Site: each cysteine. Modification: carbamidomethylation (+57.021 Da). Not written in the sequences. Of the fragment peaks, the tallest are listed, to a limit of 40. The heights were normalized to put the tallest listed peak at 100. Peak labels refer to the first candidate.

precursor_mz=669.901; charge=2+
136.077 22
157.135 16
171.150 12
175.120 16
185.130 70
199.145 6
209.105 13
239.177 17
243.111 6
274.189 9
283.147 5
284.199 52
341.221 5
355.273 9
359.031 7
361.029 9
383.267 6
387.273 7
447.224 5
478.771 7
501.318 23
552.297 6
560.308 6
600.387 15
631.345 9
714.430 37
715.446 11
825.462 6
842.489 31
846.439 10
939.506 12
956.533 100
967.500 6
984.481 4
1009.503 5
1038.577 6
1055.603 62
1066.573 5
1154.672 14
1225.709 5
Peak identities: 157.14 = a2; 171.15 = internal-VV-28; 175.12 = y1; 185.13 = b2; 199.15 = internal-VV; 243.11 = internal-NQ; 274.19 = y2; 284.20 = b3; 355.27 = a4; 383.27 = b4; 387.27 = y3; 478.77 = y8(2+); 501.32 = y4; 600.39 = y5; 714.43 = y6; 825.46 = y7-17; 842.49 = y7; 939.51 = y8-17; 956.53 = y8; 1038.58 = y9-17; 1055.60 = y9; 1154.67 = y10; 1225.71 = y11
Peptide: IAVVNQNVNLVR (99%)
Modified residues: none; Formula: C58H103N19O17; Calculated monoisotopic mass: 1337.7779 Da; Bond coverage: 11 of 11; Organism: Homo sapiens; Stretches of unproven order: none

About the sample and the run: Sample from Homo sapiens. Fragmentation: HCD.